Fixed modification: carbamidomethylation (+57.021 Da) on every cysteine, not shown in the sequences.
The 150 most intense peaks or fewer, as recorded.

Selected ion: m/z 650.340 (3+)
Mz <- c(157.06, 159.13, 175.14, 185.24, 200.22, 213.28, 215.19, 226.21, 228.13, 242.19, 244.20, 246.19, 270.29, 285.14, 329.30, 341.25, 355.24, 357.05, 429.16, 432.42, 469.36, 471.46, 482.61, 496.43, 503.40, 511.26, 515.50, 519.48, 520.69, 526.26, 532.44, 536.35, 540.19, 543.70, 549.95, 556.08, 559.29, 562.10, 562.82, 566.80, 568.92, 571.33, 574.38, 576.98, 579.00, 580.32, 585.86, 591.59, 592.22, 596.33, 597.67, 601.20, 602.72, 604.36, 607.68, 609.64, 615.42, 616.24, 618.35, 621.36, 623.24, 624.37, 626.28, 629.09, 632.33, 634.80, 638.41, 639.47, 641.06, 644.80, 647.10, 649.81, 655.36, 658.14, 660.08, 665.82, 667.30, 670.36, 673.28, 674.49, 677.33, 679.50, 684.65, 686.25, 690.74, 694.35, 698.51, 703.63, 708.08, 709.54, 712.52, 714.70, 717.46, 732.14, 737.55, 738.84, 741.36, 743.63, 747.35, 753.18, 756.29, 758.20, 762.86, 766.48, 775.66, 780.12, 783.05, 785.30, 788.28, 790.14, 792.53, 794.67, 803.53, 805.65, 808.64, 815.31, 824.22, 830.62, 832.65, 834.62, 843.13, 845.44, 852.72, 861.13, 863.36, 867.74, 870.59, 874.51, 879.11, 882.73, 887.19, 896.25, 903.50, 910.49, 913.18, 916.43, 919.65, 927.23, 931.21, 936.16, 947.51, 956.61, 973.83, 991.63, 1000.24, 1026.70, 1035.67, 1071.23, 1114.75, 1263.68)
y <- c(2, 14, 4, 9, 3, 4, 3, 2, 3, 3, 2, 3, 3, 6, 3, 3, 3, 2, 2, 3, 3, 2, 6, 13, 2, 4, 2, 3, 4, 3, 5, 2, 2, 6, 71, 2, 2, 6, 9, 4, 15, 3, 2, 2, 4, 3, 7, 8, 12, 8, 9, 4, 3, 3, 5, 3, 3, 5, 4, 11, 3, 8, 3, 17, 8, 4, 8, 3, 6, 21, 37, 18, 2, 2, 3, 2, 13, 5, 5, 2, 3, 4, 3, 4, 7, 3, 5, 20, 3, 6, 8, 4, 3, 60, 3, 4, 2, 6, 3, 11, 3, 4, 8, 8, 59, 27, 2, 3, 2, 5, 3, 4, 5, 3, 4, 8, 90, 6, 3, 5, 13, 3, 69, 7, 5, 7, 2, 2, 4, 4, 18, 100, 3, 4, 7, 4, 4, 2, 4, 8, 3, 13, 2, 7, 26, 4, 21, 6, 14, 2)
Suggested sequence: SASGPSGITQVRVSSVSSSR (confident, 99%)
Mods: none
Calculated mass: 1947.9974 Da
Explained intensity: 44%
Cleavages seen: 7 of 19
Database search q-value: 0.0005
From protein: Keratin, type II cytoskeletal cochleal-like (LOC110070020, A0A6J0SEM9)
Residues: 10-29
Neutral mass: 1947.998 Da
Residues whose order the peaks leave open: S1-A2, T9-R20
Fragment ions: y18^2 = 896.25, y16^2 = 824.22, y16^3 = 549.95, y17^2 = 852.72, y14^2 = 732.14, y15^2 = 775.66, y12^2 = 647.10, y13^2 = 703.63, y18-H2O^2 = 887.19, y17^3 = 568.92, b2 = 159.13, y18^3 = 597.67, b3 = 246.19

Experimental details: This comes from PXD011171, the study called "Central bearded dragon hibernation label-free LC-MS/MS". Sample origin: Pogona vitticeps. The study profiles transcriptome and proteome changes across the hibernation season in a reptile, the central bearded dragon. Brain, heart and skeletal muscle were taken from three male animals per time point; proteomics compared late hibernation with 2 months post-arousal using label-free quantification. For digestion, trypsin was used. MS used: Orbitrap Fusion Lumos. MS2 resolution: low (0.5 m/z tolerance).